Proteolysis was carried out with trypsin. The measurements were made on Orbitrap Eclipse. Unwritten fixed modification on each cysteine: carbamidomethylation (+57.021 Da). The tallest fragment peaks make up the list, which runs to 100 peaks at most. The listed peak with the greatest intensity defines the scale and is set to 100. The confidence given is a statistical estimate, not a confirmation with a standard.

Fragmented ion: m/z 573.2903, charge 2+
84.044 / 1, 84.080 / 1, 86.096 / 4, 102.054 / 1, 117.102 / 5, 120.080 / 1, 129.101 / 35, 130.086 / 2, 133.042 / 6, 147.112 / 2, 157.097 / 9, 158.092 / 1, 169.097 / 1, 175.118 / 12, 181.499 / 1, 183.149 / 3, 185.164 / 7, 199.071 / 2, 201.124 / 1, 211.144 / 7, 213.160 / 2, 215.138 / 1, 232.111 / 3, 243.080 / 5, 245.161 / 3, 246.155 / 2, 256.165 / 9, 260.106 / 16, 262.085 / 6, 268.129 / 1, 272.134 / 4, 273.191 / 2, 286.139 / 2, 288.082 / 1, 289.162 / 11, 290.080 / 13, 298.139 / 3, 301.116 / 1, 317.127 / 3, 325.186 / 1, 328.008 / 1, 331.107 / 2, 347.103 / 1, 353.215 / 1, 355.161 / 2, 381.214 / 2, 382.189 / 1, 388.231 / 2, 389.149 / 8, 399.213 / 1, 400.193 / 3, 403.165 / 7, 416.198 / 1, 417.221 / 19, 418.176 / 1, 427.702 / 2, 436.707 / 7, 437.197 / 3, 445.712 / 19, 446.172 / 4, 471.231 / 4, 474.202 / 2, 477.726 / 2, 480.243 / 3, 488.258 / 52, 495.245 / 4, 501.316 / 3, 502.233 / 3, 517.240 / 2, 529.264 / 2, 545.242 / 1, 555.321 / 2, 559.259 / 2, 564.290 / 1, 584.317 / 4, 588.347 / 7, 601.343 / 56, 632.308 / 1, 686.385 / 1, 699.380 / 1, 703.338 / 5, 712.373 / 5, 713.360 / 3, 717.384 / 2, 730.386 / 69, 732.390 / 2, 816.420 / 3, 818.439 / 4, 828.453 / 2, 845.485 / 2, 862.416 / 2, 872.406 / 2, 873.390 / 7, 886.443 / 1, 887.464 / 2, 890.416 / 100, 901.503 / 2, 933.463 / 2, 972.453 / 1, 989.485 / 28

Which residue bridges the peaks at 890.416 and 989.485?
A gap of 99.069 fits valine (V), residue mass 99.068.

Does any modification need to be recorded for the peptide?
No reportable modification.

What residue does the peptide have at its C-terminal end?
Arginine, written R.

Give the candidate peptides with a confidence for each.
  GVVCELAQNR, probability 99%

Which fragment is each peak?
y(7) = 890.416; y(6) = 730.386; y(5) = 601.343; y(4) = 488.258; a(2) = 129.101; y(8) = 989.485; y(7)++ = 445.712; y(3) = 417.221; int(VC) = 260.106; int(CE) = 290.080; y(1) = 175.118; y(2) = 289.162; b(3) = 256.165; b(2) = 157.097; int(VCE) = 389.149; y(7)-NH3 = 873.390; int(CEL) = 403.165; y(7)-H2O++ = 436.707; immonium C(cam) = 133.042; int(CE-CO) = 262.085; y(6)-H2O = 712.373; immonium L/I = 86.096; y(5)-NH3 = 584.317; y(4)-NH3 = 471.231; y(8)++ = 495.245; y(2)-NH3 = 272.134; y(6)-NH3 = 713.360; y(7)-NH3++ = 437.197; int(VC-CO) = 232.111; y(3)-NH3 = 400.193; int(VCEL) = 502.233; y(7)-H2O = 872.406; int(CELA) = 474.202; y(3)-H2O = 399.213; y(8)-NH3 = 972.453; b(5) = 545.242; y(1)-NH3 = 158.092; immonium E = 102.054; b(4) = 416.198; immonium E-H2O = 84.044; parent-H2O++ = 564.290

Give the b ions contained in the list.
b2, b3, b4 and b5.

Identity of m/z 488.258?
The ion at m/z 488.258 is y(4), corresponding to the last 4 residues (AQNR), charge 1+.

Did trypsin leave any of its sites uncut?
Missed sites: 0.

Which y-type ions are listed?
y1, y2, y3, y4, y5, y6, y7 and y8.